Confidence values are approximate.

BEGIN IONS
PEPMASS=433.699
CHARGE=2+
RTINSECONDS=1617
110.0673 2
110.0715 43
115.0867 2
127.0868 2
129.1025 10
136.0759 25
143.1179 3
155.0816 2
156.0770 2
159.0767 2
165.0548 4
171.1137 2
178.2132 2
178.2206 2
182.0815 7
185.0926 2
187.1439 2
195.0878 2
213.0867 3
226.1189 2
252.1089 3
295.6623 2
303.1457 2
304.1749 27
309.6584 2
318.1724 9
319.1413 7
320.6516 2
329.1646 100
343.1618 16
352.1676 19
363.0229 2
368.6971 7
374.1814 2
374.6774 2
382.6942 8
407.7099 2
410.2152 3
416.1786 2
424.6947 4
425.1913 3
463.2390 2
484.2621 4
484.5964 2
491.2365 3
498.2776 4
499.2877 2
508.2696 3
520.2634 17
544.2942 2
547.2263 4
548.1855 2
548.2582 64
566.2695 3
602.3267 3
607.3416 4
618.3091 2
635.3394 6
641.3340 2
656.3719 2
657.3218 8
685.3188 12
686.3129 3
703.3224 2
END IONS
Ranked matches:
1) RYGGGGHY [95%]
Modified residues: none
Molecular formula: C38H51N13O11
Share of listed intensity explained: 44%
Bond coverage: 4 of 7
Taxon: Homo sapiens
Precursor neutral mass: 865.383 Da
Stretches of unproven order: R1-Y2
Annotation: 110.0715 Imm-H, 136.0759 Imm-Y, 182.0815 y1+, 252.1089 int(GGH), 303.1457 b2-NH3+, 319.1413 y2+, 343.1618 b7++, 424.6947 parent-H2O++, 463.2390 a5+, 491.2365 b5+, 520.2634 a6+, 547.2263 y6+, 548.2582 b6+, 657.3218 a7+, 685.3188 b7+

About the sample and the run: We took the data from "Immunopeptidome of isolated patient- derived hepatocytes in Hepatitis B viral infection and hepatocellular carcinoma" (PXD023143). The sample was prepared from Homo sapiens. The sample: extract: HLA-I bound peptides (immunoprecipitation). Prep note: protease digestion skipped. Acquisition: HCD on Orbitrap Fusion Lumos.